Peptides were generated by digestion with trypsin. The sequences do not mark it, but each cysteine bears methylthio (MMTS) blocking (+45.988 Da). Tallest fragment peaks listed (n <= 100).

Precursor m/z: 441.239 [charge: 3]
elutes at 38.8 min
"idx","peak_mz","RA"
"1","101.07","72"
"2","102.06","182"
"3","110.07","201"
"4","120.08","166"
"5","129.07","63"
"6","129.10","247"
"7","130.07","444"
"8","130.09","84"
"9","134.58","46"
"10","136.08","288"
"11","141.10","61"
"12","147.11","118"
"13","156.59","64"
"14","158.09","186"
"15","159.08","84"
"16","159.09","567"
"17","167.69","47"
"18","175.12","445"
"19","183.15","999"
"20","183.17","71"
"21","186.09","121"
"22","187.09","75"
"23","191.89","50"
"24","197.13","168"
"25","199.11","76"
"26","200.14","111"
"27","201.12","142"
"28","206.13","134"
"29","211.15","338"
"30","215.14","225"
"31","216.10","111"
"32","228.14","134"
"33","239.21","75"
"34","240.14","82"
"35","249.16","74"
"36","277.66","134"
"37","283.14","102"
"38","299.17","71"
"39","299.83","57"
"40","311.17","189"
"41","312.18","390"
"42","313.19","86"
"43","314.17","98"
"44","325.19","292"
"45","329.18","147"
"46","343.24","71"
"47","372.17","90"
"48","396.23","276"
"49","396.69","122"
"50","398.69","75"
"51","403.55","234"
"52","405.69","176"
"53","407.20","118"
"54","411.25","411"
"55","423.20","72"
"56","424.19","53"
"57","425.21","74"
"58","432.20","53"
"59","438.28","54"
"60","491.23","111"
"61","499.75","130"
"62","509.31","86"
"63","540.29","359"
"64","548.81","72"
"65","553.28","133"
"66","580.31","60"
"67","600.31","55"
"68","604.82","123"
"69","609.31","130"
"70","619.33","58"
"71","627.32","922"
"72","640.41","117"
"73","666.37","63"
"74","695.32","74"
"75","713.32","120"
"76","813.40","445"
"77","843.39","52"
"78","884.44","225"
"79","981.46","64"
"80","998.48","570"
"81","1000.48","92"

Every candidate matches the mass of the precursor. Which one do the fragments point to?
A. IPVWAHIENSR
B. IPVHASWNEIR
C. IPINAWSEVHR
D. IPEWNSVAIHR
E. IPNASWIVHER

C; IPINAWSEVHR.

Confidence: 99%
Fragment annotation: {"102.06": "imm. E", "110.07": "imm. H", "156.59": "y2 2+", "158.09": "y1-NH3", "159.09": "imm. W", "175.12": "y1", "183.15": "a2", "186.09": "NA internal", "200.14": "IN-CO internal", "206.13": "y3 2+", "211.15": "b2", "228.14": "IN internal", "299.17": "INA internal", "312.18": "y2", "314.17": "y5 2+", "325.19": "PIN internal", "372.17": "NAW internal", "396.23": "PINA internal", "398.69": "y6-NH3 2+", "403.55": "y10 3+", "407.20": "y6 2+", "411.25": "y3", "438.28": "b4", "491.23": "y8-NH3 2+", "499.75": "y8 2+", "509.31": "b5", "540.29": "y4", "604.82": "y10 2+", "609.31": "y5-H2O", "627.32": "y5", "813.40": "y6", "884.44": "y7", "981.46": "y8-NH3", "998.48": "y8"}